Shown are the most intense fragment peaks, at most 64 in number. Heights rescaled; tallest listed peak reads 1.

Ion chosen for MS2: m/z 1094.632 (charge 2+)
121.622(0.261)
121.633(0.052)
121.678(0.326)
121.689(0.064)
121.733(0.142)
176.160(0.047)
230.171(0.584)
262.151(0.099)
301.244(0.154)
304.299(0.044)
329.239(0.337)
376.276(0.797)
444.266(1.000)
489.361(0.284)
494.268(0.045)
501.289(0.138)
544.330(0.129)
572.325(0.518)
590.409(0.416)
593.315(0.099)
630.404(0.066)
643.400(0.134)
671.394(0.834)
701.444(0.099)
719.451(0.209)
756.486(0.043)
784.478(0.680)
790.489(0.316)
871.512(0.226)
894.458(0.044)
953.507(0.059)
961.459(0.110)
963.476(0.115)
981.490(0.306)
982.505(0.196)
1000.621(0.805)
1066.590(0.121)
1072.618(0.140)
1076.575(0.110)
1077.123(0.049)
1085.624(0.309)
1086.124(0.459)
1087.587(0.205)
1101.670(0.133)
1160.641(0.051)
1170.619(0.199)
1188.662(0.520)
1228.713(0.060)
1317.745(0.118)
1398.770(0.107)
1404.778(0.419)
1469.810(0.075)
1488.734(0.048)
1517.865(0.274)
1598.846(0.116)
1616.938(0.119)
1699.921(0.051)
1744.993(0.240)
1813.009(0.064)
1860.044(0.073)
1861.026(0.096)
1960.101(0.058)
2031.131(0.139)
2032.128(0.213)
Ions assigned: [(376.276, "y1"), (489.361, "y2"), (590.409, "y3"), (719.451, "y4"), (790.489, "y5"), (1000.621, "y7"), (1101.670, "y8"), (1317.745, "y10"), (1404.778, "y11"), (1517.865, "y12"), (1616.938, "y13"), (1744.993, "y15"), (329.239, "b1"), (444.266, "b2"), (501.289, "b3"), (572.325, "b4"), (671.394, "b5"), (784.478, "b6"), (871.512, "b7"), (1087.587, "b9"), (1398.770, "b12"), (1469.810, "b13"), (1598.846, "b14"), (701.444, "y4-H2O"), (1170.619, "b10-H2O"), (301.244, "a1"), (544.330, "a4"), (643.400, "a5"), (756.486, "a6"), (1085.624, "precursor-H2O²⁺"), (1086.124, "precursor-NH3²⁺"), (230.171, "whole tag")]
Match: (tmt)-VDGAVISESTPIAETIK(tmt) (prob. 0.99)
Elemental formula: C91[13C]8H168N20[15N]2O32
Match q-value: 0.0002
Protein match: Lamina-associated polypeptide 2, isoform beta (Tmpo, Q62733)
Neutral mass: 2187.249 Da
Residues the ladder does not order: E8-S9, P11-I12

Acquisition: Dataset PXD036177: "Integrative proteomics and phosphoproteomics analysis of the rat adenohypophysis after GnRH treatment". Species of origin: Rattus norvegicus. Experimental condition: material: adenohypophysis; multiplexed conditions: negative control and GnRH (gonadorelin) treated. Proteins were digested with trypsin. For these measurements the instrument was Q Exactive HF and fragmentation was done by HCD.